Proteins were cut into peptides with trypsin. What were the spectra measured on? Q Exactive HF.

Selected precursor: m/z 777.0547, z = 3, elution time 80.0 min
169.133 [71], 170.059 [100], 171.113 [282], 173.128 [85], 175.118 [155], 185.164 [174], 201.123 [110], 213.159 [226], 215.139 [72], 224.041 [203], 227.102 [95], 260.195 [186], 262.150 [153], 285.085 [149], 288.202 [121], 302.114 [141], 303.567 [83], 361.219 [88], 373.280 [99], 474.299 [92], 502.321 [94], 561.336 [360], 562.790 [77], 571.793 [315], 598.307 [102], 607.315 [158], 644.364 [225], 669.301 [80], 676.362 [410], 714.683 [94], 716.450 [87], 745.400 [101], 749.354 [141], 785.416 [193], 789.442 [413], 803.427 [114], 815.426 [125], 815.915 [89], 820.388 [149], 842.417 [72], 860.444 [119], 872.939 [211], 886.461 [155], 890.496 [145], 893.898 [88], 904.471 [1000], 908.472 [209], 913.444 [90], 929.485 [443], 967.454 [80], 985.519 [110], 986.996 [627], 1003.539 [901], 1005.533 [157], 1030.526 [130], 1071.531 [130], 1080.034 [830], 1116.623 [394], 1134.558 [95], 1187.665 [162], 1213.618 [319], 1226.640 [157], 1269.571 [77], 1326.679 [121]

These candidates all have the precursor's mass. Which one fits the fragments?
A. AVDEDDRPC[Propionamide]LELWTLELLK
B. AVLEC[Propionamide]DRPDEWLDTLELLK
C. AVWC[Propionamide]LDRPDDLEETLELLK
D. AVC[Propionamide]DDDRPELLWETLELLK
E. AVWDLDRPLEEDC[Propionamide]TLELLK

Option E. Matched b and y ion counts: 6 for A, 6 for B, 7 for C, 6 for D and 14 for E.

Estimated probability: 0.90
Annotation: 1080.034 is y17²⁺, 986.996 is y16²⁺, 929.485 is y15²⁺, 171.113 is b2, 872.939 is y14²⁺, 260.195 is y2, 1005.533 is y8, 890.496 is y7, 1071.531 is y17-NH3²⁺, 815.426 is y13²⁺, 598.307 is b10²⁺, 373.280 is y3, 1134.558 is y9, 502.321 is y4, 716.450 is y6